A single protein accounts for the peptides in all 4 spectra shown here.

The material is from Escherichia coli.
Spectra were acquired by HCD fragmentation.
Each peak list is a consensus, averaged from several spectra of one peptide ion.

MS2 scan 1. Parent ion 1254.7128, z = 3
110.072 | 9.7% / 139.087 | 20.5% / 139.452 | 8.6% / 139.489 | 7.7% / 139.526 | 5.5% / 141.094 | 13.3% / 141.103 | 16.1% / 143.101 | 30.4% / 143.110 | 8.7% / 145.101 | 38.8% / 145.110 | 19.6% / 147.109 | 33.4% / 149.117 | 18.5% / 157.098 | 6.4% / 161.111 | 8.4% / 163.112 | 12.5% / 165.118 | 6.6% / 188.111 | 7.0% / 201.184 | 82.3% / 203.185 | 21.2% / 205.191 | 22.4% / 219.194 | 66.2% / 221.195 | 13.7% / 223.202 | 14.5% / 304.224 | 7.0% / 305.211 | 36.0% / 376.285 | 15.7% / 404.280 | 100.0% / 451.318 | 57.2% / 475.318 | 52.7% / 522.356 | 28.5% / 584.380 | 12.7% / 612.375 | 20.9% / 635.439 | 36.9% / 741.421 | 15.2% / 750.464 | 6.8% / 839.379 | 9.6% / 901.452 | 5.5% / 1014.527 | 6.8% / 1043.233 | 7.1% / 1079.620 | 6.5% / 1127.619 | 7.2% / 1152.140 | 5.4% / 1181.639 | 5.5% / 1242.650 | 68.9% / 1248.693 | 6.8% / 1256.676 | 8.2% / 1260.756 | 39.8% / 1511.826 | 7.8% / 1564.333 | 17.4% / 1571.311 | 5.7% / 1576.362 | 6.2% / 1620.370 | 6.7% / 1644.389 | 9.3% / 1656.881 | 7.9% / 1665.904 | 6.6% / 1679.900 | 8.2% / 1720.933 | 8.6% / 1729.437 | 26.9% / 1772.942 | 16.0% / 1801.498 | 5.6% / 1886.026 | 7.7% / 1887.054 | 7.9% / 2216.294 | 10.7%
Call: [iTRAQ8plex]-VAHEC[Carbamidomethyl]ILDIRPLK[iTRAQ8plex]EETGISELDIAK[iTRAQ8plex]
Posterior probability: 99%
Identified fragments:
110.072 | 9.7% "immonium H" / 139.087 | 20.5% "?" / 139.452 | 8.6% "?" / 139.489 | 7.7% "?" / 139.526 | 5.5% "?" / 141.094 | 13.3% "?" / 141.103 | 16.1% "?" / 143.101 | 30.4% "?" / 143.110 | 8.7% "?" / 145.101 | 38.8% "?" / 145.110 | 19.6% "?" / 147.109 | 33.4% "?" / 149.117 | 18.5% "?" / 157.098 | 6.4% "?" / 161.111 | 8.4% "?" / 163.112 | 12.5% "?" / 165.118 | 6.6% "?" / 188.111 | 7.0% "?" / 201.184 | 82.3% "?" / 203.185 | 21.2% "?" / 205.191 | 22.4% "?" / 219.194 | 66.2% "?" / 221.195 | 13.7% "?" / 223.202 | 14.5% "?" / 304.224 | 7.0% "?" / 305.211 | 36.0% "intact tag" / 376.285 | 15.7% "a1" / 404.280 | 100.0% "b1" / 451.318 | 57.2% "y1" / 475.318 | 52.7% "b2" / 522.356 | 28.5% "y2" / 584.380 | 12.7% "a3" / 612.375 | 20.9% "b3" / 635.439 | 36.9% "y3" / 741.421 | 15.2% "b4" / 750.464 | 6.8% "y4" / 839.379 | 9.6% "?" / 901.452 | 5.5% "b5" / 1014.527 | 6.8% "b6" / 1043.233 | 7.1% "?" / 1079.620 | 6.5% "y7" / 1127.619 | 7.2% "b7" / 1152.140 | 5.4% "?" / 1181.639 | 5.5% "?" / 1242.650 | 68.9% "b8" / 1248.693 | 6.8% "precursor-18(3+)" / 1256.676 | 8.2% "?" / 1260.756 | 39.8% "y17(2+)" / 1511.826 | 7.8% "b10" / 1564.333 | 17.4% "b22(2+)" / 1571.311 | 5.7% "?" / 1576.362 | 6.2% "?" / 1620.370 | 6.7% "?" / 1644.389 | 9.3% "y23(2+)" / 1656.881 | 7.9% "?" / 1665.904 | 6.6% "?" / 1679.900 | 8.2% "y24(2+)" / 1720.933 | 8.6% "?" / 1729.437 | 26.9% "?" / 1772.942 | 16.0% "?" / 1801.498 | 5.6% "?" / 1886.026 | 7.7% "?" / 1887.054 | 7.9% "?" / 2216.294 | 10.7% "?"

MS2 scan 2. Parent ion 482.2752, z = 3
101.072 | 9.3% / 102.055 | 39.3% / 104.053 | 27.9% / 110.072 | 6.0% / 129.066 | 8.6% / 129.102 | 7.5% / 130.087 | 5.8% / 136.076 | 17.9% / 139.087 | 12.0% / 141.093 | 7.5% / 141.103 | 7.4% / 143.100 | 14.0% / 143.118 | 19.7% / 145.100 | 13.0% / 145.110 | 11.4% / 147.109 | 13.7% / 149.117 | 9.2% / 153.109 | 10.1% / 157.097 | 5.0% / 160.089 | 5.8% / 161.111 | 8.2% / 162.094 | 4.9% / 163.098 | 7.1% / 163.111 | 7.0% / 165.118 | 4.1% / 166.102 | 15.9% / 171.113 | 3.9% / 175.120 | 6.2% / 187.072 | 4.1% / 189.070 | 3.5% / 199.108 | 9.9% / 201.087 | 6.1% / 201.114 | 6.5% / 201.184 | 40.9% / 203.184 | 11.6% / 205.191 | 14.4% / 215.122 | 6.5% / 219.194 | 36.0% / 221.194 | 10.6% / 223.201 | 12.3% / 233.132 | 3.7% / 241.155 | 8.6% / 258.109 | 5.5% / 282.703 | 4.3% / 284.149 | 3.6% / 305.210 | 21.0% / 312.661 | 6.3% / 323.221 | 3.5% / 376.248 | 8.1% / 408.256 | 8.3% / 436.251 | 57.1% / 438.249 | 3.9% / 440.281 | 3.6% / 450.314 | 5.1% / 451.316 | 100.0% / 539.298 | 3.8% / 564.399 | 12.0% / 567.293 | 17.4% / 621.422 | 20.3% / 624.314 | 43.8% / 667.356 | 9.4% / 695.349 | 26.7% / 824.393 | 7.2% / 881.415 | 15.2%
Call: [iTRAQ8plex]-MMGAEGLK[iTRAQ8plex]
Posterior probability: 99%
Identified fragments:
101.072 | 9.3% "?" / 102.055 | 39.3% "immonium E" / 104.053 | 27.9% "immonium M" / 110.072 | 6.0% "?" / 129.066 | 8.6% "?" / 129.102 | 7.5% "?" / 130.087 | 5.8% "?" / 136.076 | 17.9% "?" / 139.087 | 12.0% "?" / 141.093 | 7.5% "?" / 141.103 | 7.4% "?" / 143.100 | 14.0% "?" / 143.118 | 19.7% "?" / 145.100 | 13.0% "?" / 145.110 | 11.4% "?" / 147.109 | 13.7% "?" / 149.117 | 9.2% "?" / 153.109 | 10.1% "?" / 157.097 | 5.0% "?" / 160.089 | 5.8% "?" / 161.111 | 8.2% "?" / 162.094 | 4.9% "?" / 163.098 | 7.1% "?" / 163.111 | 7.0% "?" / 165.118 | 4.1% "?" / 166.102 | 15.9% "?" / 171.113 | 3.9% "?" / 175.120 | 6.2% "?" / 187.072 | 4.1% "?" / 189.070 | 3.5% "?" / 199.108 | 9.9% "?" / 201.087 | 6.1% "?" / 201.114 | 6.5% "?" / 201.184 | 40.9% "?" / 203.184 | 11.6% "?" / 205.191 | 14.4% "?" / 215.122 | 6.5% "?" / 219.194 | 36.0% "?" / 221.194 | 10.6% "?" / 223.201 | 12.3% "?" / 233.132 | 3.7% "?" / 241.155 | 8.6% "?" / 258.109 | 5.5% "internal GAE" / 282.703 | 4.3% "y2(2+)" / 284.149 | 3.6% "?" / 305.210 | 21.0% "intact tag" / 312.661 | 6.3% "?" / 323.221 | 3.5% "?" / 376.248 | 8.1% "?" / 408.256 | 8.3% "a1" / 436.251 | 57.1% "b1" / 438.249 | 3.9% "?" / 440.281 | 3.6% "?" / 450.314 | 5.1% "?" / 451.316 | 100.0% "y1" / 539.298 | 3.8% "a2" / 564.399 | 12.0% "y2" / 567.293 | 17.4% "b2" / 621.422 | 20.3% "y3" / 624.314 | 43.8% "b3" / 667.356 | 9.4% "a4" / 695.349 | 26.7% "b4" / 824.393 | 7.2% "b5" / 881.415 | 15.2% "b6"

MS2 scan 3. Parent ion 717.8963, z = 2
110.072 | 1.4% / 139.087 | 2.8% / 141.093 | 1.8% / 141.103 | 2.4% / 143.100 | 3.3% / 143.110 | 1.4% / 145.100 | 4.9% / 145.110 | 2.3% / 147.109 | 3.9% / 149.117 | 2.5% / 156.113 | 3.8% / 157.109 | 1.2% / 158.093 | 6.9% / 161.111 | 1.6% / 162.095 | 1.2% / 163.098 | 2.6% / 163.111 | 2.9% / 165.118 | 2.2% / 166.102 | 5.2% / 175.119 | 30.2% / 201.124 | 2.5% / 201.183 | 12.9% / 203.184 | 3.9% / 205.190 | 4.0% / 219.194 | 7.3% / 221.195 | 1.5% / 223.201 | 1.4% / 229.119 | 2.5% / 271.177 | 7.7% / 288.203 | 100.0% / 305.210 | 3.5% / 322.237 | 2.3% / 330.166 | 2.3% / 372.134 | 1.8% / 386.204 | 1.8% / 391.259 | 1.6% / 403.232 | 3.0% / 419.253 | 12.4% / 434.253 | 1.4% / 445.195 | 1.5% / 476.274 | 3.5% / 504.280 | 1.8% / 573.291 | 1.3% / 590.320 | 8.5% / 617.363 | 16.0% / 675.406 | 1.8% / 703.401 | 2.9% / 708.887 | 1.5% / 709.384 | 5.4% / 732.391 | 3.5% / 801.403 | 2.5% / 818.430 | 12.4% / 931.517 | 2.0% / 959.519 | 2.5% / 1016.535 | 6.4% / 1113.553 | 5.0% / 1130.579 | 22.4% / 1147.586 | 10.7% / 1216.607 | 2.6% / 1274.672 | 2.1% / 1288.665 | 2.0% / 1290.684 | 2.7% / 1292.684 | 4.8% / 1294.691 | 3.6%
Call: [iTRAQ8plex]-NGNIDLTDLR
Posterior probability: 99%
Identified fragments:
110.072 | 1.4% "?" / 139.087 | 2.8% "?" / 141.093 | 1.8% "?" / 141.103 | 2.4% "?" / 143.100 | 3.3% "?" / 143.110 | 1.4% "?" / 145.100 | 4.9% "?" / 145.110 | 2.3% "?" / 147.109 | 3.9% "?" / 149.117 | 2.5% "?" / 156.113 | 3.8% "?" / 157.109 | 1.2% "y1-18" / 158.093 | 6.9% "y1-17" / 161.111 | 1.6% "?" / 162.095 | 1.2% "?" / 163.098 | 2.6% "?" / 163.111 | 2.9% "?" / 165.118 | 2.2% "?" / 166.102 | 5.2% "?" / 175.119 | 30.2% "y1" / 201.124 | 2.5% "internal ID-28" / 201.183 | 12.9% "?" / 203.184 | 3.9% "?" / 205.190 | 4.0% "?" / 219.194 | 7.3% "?" / 221.195 | 1.5% "?" / 223.201 | 1.4% "?" / 229.119 | 2.5% "internal ID" / 271.177 | 7.7% "y2-17" / 288.203 | 100.0% "y2" / 305.210 | 3.5% "intact tag" / 322.237 | 2.3% "?" / 330.166 | 2.3% "internal DLT" / 372.134 | 1.8% "?" / 386.204 | 1.8% "y3-17" / 391.259 | 1.6% "a1" / 403.232 | 3.0% "y3" / 419.253 | 12.4% "b1" / 434.253 | 1.4% "?" / 445.195 | 1.5% "internal DLTD" / 476.274 | 3.5% "b2" / 504.280 | 1.8% "y4" / 573.291 | 1.3% "b3-17" / 590.320 | 8.5% "b3" / 617.363 | 16.0% "y5" / 675.406 | 1.8% "a4" / 703.401 | 2.9% "b4" / 708.887 | 1.5% "precursor-18(2+)" / 709.384 | 5.4% "precursor-17(2+)" / 732.391 | 3.5% "y6" / 801.403 | 2.5% "b5-17" / 818.430 | 12.4% "b5" / 931.517 | 2.0% "b6" / 959.519 | 2.5% "y8" / 1016.535 | 6.4% "y9" / 1113.553 | 5.0% "?" / 1130.579 | 22.4% "b8-17" / 1147.586 | 10.7% "b8" / 1216.607 | 2.6% "?" / 1274.672 | 2.1% "?" / 1288.665 | 2.0% "?" / 1290.684 | 2.7% "?" / 1292.684 | 4.8% "?" / 1294.691 | 3.6% "?"

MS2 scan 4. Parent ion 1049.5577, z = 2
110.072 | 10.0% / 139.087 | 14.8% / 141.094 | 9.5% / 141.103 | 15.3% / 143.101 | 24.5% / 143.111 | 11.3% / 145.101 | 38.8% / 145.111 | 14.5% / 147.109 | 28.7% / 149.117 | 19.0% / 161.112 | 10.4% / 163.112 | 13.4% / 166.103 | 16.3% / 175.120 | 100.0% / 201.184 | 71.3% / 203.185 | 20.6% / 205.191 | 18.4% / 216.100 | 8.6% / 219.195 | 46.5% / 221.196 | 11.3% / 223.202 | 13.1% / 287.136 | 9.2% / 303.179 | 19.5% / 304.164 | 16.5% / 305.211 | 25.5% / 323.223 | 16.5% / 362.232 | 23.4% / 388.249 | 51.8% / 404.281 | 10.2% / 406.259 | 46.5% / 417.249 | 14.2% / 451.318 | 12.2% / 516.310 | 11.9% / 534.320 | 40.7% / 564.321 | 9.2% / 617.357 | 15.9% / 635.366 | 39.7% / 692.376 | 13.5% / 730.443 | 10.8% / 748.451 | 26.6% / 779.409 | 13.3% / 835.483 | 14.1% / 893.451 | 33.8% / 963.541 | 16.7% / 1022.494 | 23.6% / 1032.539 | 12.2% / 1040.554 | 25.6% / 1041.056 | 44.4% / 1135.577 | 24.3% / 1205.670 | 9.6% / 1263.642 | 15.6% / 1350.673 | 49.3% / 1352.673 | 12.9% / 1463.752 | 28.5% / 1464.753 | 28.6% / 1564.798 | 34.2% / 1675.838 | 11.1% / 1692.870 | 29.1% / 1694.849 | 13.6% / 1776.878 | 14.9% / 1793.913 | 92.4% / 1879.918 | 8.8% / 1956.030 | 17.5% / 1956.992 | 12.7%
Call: [iTRAQ8plex]-TQTLSQLENSGAFIER
Posterior probability: 99%
Identified fragments:
110.072 | 10.0% "?" / 139.087 | 14.8% "?" / 141.094 | 9.5% "?" / 141.103 | 15.3% "?" / 143.101 | 24.5% "?" / 143.111 | 11.3% "?" / 145.101 | 38.8% "?" / 145.111 | 14.5% "?" / 147.109 | 28.7% "?" / 149.117 | 19.0% "?" / 161.112 | 10.4% "?" / 163.112 | 13.4% "?" / 166.103 | 16.3% "?" / 175.120 | 100.0% "y1" / 201.184 | 71.3% "?" / 203.185 | 20.6% "?" / 205.191 | 18.4% "?" / 216.100 | 8.6% "internal SQ" / 219.195 | 46.5% "?" / 221.196 | 11.3% "?" / 223.202 | 13.1% "?" / 287.136 | 9.2% "y2-17" / 303.179 | 19.5% "?" / 304.164 | 16.5% "y2" / 305.211 | 25.5% "intact tag" / 323.223 | 16.5% "?" / 362.232 | 23.4% "?" / 388.249 | 51.8% "?" / 404.281 | 10.2% "?" / 406.259 | 46.5% "b1" / 417.249 | 14.2% "y3" / 451.318 | 12.2% "?" / 516.310 | 11.9% "b2-18" / 534.320 | 40.7% "b2" / 564.321 | 9.2% "y4" / 617.357 | 15.9% "b3-18" / 635.366 | 39.7% "b3" / 692.376 | 13.5% "y6" / 730.443 | 10.8% "b4-18" / 748.451 | 26.6% "b4" / 779.409 | 13.3% "y7" / 835.483 | 14.1% "b5" / 893.451 | 33.8% "y8" / 963.541 | 16.7% "b6" / 1022.494 | 23.6% "y9" / 1032.539 | 12.2% "?" / 1040.554 | 25.6% "precursor-18(2+)" / 1041.056 | 44.4% "precursor-17(2+)" / 1135.577 | 24.3% "y10" / 1205.670 | 9.6% "b8" / 1263.642 | 15.6% "y11" / 1350.673 | 49.3% "y12" / 1352.673 | 12.9% "?" / 1463.752 | 28.5% "b11" / 1464.753 | 28.6% "b11 isotope" / 1564.798 | 34.2% "y14" / 1675.838 | 11.1% "y15-17" / 1692.870 | 29.1% "y15" / 1694.849 | 13.6% "?" / 1776.878 | 14.9% "?" / 1793.913 | 92.4% "?" / 1879.918 | 8.8% "?" / 1956.030 | 17.5% "?" / 1956.992 | 12.7% "?"

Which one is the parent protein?
Glycine dehydrogenase (decarboxylating) (gcvP, P33195).

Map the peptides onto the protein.
TQTLSQLENSGAFIER (2-17), NGNIDLTDLR (627-636), MMGAEGLK (772-779), VAHECILDIRPLKEETGISELDIAK (811-835).

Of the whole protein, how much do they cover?
59 out of 957 residues (6%).